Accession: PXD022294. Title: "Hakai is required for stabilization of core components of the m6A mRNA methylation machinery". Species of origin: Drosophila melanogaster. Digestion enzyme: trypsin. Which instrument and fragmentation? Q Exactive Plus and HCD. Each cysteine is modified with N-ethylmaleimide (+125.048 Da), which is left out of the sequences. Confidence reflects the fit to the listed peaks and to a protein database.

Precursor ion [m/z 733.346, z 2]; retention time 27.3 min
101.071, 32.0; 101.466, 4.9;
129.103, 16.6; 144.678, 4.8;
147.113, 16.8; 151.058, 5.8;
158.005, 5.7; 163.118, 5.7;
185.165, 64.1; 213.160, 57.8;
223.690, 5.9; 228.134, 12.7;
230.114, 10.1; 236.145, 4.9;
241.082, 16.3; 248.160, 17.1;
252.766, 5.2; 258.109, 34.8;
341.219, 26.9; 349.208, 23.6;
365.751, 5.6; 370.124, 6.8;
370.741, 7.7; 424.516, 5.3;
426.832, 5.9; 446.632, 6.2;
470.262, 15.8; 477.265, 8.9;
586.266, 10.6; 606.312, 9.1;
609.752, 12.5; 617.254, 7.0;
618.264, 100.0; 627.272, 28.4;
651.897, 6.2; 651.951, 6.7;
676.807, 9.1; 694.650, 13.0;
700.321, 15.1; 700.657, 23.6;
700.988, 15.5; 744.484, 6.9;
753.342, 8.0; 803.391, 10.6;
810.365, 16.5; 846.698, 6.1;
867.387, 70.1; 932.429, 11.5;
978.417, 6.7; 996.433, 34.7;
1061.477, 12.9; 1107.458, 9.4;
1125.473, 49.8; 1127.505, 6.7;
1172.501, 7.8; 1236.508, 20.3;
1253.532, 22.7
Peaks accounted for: 101.071 immonium Q, 129.103 y1-H2O, 147.113 y1, 185.165 a2, 213.160 b2, 228.134 internal-VQ, 230.114 internal-QT, 248.160 y2, 258.109 internal-QE, 341.219 b3, 349.208 y3, 470.262 b4, 477.265 y4, 606.312 y5, 618.264 y11-H2O^2, 627.272 y11^2, 676.807 y12^2, 753.342 y6, 803.391 y8-CH4SO, 810.365 y7, 867.387 y8, 932.429 y9-CH4SO, 978.417 y9-H2O, 996.433 y9, 1061.477 y10-CH4SO, 1107.458 y10-H2O, 1125.473 y10, 1236.508 y11-NH3, 1253.532 y11
Sequence: IVQEEGGM[Oxidation]EQTTK, probability 0.99
Chemical formula: C59H100N16O25S
Theoretical neutral mass: 1464.6766 Da
Intensity explained: 76%
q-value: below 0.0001
Protein: Lysine-specific demethylase 5 (Kdm5, Q9VMJ7)
Protein positions: 265-277
Observed mass: 1464.677 Da